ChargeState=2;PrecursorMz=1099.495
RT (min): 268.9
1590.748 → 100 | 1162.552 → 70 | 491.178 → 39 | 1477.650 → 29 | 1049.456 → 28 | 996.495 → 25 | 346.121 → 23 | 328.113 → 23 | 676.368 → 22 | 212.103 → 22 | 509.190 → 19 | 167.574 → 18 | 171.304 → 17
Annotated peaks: 328.11 -> b3-H2O, 346.12 -> b3, 491.18 -> b4-H2O, 509.19 -> b4, 1049.46 -> y9, 1162.55 -> y10, 1477.65 -> y13, 1590.75 -> y14
Call: EDTYVIDEAIDEETLEGEK
Est. probability: 90%
Molecular formula: C93H144N20O41 | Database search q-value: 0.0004 | Protein match: Cytosolic fatty-acid binding proteins domain-containing protein (TRIADDRAFT_64165, B3S4H2) | Protein positions: 69-87 | Neutral mass: 2196.975 Da | Stretches of unproven order: E1-T3, D7-A9, D11-K19

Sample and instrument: Sample organism: Trichoplax sp. H2. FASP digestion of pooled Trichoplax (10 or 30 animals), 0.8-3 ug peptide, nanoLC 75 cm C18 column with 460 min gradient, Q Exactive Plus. Experimental condition: material: whole animals. Proteolytic enzyme: trypsin. The fragmentation method was HCD.